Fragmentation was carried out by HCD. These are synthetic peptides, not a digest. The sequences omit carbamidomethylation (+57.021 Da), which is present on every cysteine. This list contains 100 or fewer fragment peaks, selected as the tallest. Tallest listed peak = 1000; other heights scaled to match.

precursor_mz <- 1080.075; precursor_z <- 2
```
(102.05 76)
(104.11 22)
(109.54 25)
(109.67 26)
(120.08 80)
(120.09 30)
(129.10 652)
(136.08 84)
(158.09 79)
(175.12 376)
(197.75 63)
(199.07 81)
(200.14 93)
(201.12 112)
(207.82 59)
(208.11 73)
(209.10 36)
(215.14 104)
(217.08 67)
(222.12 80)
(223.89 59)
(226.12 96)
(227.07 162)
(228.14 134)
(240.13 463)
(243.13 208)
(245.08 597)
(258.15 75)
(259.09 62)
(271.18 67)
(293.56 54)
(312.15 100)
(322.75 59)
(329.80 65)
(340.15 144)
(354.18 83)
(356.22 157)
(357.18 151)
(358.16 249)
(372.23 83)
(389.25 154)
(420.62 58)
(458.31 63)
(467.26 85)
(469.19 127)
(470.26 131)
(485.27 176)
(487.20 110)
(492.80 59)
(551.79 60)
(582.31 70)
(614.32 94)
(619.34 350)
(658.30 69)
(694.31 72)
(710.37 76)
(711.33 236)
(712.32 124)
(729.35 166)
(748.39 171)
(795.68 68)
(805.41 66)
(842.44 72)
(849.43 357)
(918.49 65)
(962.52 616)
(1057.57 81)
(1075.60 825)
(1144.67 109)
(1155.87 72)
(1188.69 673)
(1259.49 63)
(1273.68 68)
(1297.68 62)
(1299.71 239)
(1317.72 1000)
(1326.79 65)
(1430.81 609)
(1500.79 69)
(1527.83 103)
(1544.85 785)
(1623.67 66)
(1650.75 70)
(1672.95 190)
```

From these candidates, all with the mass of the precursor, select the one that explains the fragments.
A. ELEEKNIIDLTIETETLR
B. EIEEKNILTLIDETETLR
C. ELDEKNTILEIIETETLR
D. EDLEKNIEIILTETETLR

D; EDLEKNIEIILTETETLR. Looking at matched b and y ions, we get 7 for A, 5 for B, 11 for C and 17 for D.

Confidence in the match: confident
Identified fragments: 1317.72 -> y11, 1075.60 -> y9, 1544.85 -> y13, 1188.69 -> y10, 962.52 -> y8, 1430.81 -> y12, 245.08 -> b2, 240.13 -> EK-H2O internal, 175.12 -> y1, 849.43 -> y7, 619.34 -> y5, 358.16 -> b3, 1299.71 -> y11-H2O, 711.33 -> b6-H2O, 243.13 -> LE internal, 1672.95 -> y14, 485.27 -> LEKN internal, 748.39 -> y6, 729.35 -> b6, 227.07 -> b2-H2O, 389.25 -> y3, 357.18 -> NIE internal, 340.15 -> b3-H2O, 228.14 -> NI internal, 469.19 -> b4-H2O, 712.32 -> b6-NH3, 487.20 -> b4, 215.14 -> LT internal, 1527.83 -> y13-NH3, 200.14 -> NI-CO internal, 372.23 -> y3-NH3, 1057.57 -> y9-H2O, 158.09 -> y1-NH3, 102.05 -> a1, 258.15 -> EK internal, 842.44 -> b7, 217.08 -> a2, 271.18 -> y2-NH3